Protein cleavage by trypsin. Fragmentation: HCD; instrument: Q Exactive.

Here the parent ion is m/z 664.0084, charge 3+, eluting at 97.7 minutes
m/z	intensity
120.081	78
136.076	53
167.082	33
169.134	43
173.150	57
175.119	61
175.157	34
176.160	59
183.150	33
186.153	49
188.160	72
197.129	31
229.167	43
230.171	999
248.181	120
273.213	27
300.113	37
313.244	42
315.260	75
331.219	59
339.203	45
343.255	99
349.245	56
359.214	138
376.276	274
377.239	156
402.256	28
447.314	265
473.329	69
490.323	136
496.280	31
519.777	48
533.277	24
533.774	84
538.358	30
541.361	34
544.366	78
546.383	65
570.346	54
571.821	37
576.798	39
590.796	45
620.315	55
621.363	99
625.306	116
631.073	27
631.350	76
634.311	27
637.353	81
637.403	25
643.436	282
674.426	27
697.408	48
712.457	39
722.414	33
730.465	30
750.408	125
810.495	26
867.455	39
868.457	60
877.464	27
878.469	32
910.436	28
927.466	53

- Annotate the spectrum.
  376.276 -> y1 | 447.314 -> y2 | 546.383 -> y3 | 643.436 -> y4 | 377.239 -> b1 | 490.323 -> b2 | 621.363 -> b3 | 750.408 -> b4 | 910.436 -> b5 | 533.774 -> b6(2+) | 590.796 -> b7(2+) | 712.457 -> y5-H3PO4 | 571.821 -> y8-H3PO4(2+) | 625.306 -> b8-H3PO4(2+) | 349.245 -> a1 | 722.414 -> a4 | 631.350 -> p-H3PO4(3+) | 120.081 -> immonium F | 230.171 -> tag ion

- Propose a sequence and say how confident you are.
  {"(+229.16)-FLMEC(+57.02)RNS(+79.97)PVAK(+229.16)": 0.99}

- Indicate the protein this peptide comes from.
  Eukaryotic translation initiation factor 4E-binding protein 1 (Eif4ebp1, Q60876), residues 57 to 68.